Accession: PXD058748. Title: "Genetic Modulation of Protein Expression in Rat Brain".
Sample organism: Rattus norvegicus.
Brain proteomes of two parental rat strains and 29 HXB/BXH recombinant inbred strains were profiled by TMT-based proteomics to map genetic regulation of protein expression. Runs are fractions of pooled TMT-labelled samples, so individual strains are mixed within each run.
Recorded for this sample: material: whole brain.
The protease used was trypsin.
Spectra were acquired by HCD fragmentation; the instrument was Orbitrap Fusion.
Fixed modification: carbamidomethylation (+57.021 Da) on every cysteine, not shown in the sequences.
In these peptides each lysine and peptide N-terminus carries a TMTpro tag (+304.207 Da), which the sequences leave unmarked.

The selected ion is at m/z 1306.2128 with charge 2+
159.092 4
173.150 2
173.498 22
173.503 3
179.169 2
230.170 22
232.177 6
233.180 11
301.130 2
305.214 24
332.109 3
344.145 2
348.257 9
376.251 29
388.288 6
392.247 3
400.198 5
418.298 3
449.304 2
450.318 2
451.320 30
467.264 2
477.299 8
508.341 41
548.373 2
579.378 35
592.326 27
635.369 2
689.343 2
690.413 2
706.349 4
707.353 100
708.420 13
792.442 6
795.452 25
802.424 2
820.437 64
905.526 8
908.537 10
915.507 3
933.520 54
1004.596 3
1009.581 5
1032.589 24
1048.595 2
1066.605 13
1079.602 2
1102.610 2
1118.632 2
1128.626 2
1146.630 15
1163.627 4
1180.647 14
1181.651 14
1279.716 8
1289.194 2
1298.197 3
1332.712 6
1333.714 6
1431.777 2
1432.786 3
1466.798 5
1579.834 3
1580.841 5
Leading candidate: ATDDIIVNWVNGTLSEAGK 99%
Elemental formula: C103[13C]14H189N25[15N]4O37 | Monoisotopic mass: 2610.4150 Da | Mass error: -1.5 ppm | Intensity explained: 86% | Backbone bonds with an ion: 18 of 18 | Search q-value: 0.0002 | Protein's organism: Rattus norvegicus | Observed mass: 2610.411 Da
Explained peaks:
159.09 immonium W
301.13 internal NW
305.21 whole tag
332.11 internal TDD
344.15 internal DDI
348.26 a1
376.25 b1
400.20 internal VNW
449.30 a2
451.32 y1
477.30 b2
508.34 y2
579.38 y3
592.33 b3
689.34 b4-H2O
690.41 y4-H2O
707.35 b4
708.42 y4
792.44 a5
795.45 y5
802.42 b5-H2O
820.44 b5
905.53 a6
908.54 y6
915.51 b6-H2O
933.52 b6
1004.60 a7
1009.58 y7
1032.59 b7
1048.60 y8-H2O
1066.61 y8
1118.63 a8
1128.63 b8-H2O
1146.63 b8
1163.63 y9-NH3
1180.65 y9
1181.65 y9 13C
1279.72 y10
1332.71 b9
1333.71 b9 13C
1431.78 b10
1432.79 b10 13C
1579.83 y12
1580.84 y12 13C